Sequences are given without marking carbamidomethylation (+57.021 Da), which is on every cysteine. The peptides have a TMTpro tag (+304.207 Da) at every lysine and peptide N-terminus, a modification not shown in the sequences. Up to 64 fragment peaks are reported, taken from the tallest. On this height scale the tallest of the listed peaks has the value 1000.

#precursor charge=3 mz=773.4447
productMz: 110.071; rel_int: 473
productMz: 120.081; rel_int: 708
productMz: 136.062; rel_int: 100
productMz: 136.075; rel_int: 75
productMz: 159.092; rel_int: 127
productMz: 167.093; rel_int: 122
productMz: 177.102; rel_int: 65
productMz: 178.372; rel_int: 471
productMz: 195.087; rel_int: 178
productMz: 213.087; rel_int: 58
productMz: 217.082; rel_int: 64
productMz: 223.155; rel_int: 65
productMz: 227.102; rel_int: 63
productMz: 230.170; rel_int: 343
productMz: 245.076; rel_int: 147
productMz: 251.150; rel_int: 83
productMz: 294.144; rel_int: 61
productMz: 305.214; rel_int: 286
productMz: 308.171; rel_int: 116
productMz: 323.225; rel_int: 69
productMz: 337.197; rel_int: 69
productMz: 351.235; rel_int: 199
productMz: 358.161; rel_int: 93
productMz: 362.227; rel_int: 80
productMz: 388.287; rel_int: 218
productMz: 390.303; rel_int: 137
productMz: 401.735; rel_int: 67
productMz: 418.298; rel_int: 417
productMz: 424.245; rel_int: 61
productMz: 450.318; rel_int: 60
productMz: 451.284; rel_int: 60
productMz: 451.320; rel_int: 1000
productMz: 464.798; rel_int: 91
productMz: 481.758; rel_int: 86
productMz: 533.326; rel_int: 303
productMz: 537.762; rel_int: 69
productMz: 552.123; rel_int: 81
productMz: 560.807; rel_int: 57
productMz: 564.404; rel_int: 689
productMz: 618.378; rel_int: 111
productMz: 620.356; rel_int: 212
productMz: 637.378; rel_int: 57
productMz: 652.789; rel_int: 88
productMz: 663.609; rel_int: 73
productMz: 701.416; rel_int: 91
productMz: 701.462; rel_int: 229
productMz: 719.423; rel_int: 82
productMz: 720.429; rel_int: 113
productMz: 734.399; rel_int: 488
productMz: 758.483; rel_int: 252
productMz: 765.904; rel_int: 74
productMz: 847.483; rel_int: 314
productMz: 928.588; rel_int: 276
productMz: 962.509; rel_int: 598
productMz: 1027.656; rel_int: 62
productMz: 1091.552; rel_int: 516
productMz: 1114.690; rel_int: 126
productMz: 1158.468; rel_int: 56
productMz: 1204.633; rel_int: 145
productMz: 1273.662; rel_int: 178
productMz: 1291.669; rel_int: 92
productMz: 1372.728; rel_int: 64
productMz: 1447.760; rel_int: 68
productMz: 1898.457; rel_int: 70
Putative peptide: IDSNLDELSVGLGHLK - 99%
Modifications: only the fixed ones | Molecular formula: C90[13C]14H174N22[15N]4O32 | Calculated monoisotopic mass: 2317.3139 Da | Precursor mass error: -0.7 ppm | Cleavages seen: 15 of 15 | Order taken from the database: none
Fragment ions: 110.071: Imm-H; 167.093: internal GH-CO; 195.087: internal GH; 217.082: internal DE-CO; 223.155: internal HL-CO; 245.076: internal DE; 251.150: internal HL; 305.214: cleaved tag; 308.171: internal LGH; 351.235: y3^2; 358.161: internal LDE; 390.303: a1; 418.298: b1; 451.320: y1; 464.798: y6^2; 533.326: b2; 564.404: y2; 620.356: b3; 701.462: y3; 734.399: b4; 758.483: y4; 847.483: b5; 928.588: y6; 962.509: b6; 1027.656: y7; 1091.552: b7; 1114.690: y8; 1204.633: b8; 1273.662: b9-H2O; 1291.669: b9; 1372.728: b10-H2O; 1447.760: b11

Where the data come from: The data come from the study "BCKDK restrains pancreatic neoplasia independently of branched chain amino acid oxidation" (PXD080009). The sample derives from Mus musculus. Sample details: material: pancreas tissue; extract: phosphopeptide enrichment (Fe-NTA). Digest: trypsin. Run on Orbitrap Fusion Lumos, fragmented with HCD.